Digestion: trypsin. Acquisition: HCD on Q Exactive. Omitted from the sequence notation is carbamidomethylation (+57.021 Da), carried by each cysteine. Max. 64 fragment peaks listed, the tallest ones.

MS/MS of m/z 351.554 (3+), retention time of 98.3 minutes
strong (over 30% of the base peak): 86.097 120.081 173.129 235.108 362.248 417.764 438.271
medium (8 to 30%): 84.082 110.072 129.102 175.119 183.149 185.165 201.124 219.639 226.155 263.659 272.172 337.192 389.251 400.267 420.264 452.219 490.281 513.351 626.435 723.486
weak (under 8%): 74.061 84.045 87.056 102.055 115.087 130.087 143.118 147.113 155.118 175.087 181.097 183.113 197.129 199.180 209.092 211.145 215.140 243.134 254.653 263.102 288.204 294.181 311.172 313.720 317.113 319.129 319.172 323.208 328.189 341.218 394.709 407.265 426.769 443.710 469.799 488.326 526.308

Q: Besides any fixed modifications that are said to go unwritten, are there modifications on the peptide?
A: None.

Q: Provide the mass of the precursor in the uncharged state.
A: It comes to 1051.640 Da, via (m/z − 1.00728) × 3.

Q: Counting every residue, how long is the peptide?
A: Number of residues: 9.

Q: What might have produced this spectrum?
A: SLEPLLKPR
How sure: confident
Other contenders: none

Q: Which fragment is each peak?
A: {"y1": 175.12, "y2": 272.17, "y3": 400.27, "y4": 513.35, "y5": 626.44, "y5 2+": 313.72, "y6": 723.49, "y6 2+": 362.25, "y7 2+": 426.77, "b2": 201.12, "y7-H2O 2+": 417.76, "b2-H2O": 183.11, "a2": 173.13, "PL-CO internal": 183.15, "PL internal": 211.15, "LE-CO internal": 215.14, "KP internal": 226.16, "LE internal": 243.13, "imm(E-H2O)": 84.05, "imm(K-NH3)": 84.08, "imm(L/I)": 86.10, "imm(E)": 102.06}